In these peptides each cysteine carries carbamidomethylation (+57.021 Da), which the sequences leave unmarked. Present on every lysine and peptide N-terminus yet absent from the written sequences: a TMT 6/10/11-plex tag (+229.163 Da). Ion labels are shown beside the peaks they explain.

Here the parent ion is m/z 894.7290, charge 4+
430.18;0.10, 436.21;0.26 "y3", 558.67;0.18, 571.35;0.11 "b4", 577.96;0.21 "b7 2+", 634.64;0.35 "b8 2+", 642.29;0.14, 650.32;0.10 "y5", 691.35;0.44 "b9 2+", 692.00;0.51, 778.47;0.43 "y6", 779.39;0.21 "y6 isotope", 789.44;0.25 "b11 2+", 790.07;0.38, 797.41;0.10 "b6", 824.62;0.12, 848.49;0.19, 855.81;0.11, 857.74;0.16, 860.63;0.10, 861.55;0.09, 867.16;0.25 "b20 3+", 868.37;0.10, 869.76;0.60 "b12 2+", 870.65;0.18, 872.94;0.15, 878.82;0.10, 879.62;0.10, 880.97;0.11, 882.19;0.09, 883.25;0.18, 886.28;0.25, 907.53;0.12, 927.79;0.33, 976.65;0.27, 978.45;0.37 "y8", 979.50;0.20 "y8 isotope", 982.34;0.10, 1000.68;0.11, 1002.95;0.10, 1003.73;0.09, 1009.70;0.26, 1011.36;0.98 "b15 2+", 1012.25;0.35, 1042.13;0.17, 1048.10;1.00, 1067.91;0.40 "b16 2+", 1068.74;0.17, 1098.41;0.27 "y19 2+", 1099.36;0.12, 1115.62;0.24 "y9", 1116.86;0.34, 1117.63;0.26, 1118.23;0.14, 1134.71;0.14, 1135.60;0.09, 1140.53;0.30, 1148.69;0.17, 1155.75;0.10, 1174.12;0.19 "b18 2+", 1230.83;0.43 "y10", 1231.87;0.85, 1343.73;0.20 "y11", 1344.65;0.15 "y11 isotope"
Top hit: LGGNPEKINPVCPADLVIDHSIQVDFNR [99%]
PTMs: only the fixed ones | Elemental formula: C152[13C]8H257N41[15N]2O47S | Mass error: -2.9 ppm | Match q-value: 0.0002 | Taxon: Rattus norvegicus | Neutral mass: 3574.887 Da | Order not fixed by the main ion series: L1-N4, P5-E6, P10-V11, P13-D15, S21-I22, V24-D25, F26-R28

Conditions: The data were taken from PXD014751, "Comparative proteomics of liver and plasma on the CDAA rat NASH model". Taxon: Rattus norvegicus. Proteolysis: trypsin. Note that the data were acquired on Orbitrap Fusion Lumos with CID fragmentation. MS2 resolution: low (0.5 m/z tolerance).